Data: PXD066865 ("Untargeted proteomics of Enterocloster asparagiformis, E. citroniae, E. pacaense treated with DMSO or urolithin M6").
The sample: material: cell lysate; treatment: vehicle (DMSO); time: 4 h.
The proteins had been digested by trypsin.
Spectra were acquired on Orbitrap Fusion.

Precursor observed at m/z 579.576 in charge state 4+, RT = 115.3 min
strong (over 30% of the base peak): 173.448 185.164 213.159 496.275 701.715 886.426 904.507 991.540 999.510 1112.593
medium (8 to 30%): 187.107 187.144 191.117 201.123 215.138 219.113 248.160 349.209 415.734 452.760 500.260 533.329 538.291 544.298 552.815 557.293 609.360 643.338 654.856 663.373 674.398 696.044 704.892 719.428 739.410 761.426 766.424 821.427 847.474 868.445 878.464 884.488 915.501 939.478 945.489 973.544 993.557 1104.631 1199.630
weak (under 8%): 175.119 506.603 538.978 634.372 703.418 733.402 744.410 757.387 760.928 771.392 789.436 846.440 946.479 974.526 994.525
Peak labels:
248.160 y2+
349.209 y3+
533.329 y5+
719.428 y6+
904.507 y8+
452.760 y8++
991.540 y9+
496.275 y9++
1104.631 y10+
552.815 y10++
609.360 y11++
663.373 y18+++
701.715 y19+++
739.410 y20+++
213.159 b2+
415.734 y7-NH3++
973.544 y9-H2O+
974.526 y9-NH3+
544.298 y10-NH3++
185.164 a2+
187.144 internal IT-CO
201.123 internal IS
215.138 internal IT
Top candidate: VLDSAVRDLEIISGQK[Carboxymethyl]AITTK
Posterior probability: 75%
Other possibilities: none found
Neutral mass: 2314.275 Da